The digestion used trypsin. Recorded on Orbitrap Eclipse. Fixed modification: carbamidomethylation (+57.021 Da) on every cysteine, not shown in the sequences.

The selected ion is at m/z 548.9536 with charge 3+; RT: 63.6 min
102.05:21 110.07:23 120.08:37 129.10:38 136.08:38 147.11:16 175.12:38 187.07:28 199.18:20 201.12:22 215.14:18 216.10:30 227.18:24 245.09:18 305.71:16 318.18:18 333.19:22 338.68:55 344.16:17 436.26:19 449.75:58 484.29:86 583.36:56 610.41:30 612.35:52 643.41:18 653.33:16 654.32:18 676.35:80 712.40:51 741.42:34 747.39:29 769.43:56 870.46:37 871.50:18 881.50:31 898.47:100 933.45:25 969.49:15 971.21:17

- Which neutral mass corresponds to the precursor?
  Taking the proton mass 1.00728 off the m/z and then multiplying by 3 gives 1643.839 Da.

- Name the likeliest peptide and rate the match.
  #1 IRVDVEGEAPM[+15.9949]VWK 99%

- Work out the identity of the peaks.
  898.47 [b8] | 484.29 [b4] | 676.35 [y5] | 769.43 [b7] | 583.36 [b5] | 338.68 [y5²⁺] | 612.35 [y5-CH4SO] | 712.40 [b6] | 129.10 [y1-H2O] | 747.39 [y6] | 187.07 [internal-EG] | 933.45 [y8] | 333.19 [y2] | 102.05 [E immonium] | 245.09 [internal-PM[+15.9949]] | 344.16 [internal-PM[+15.9949]V] | 147.11 [y1] | 969.49 [b9]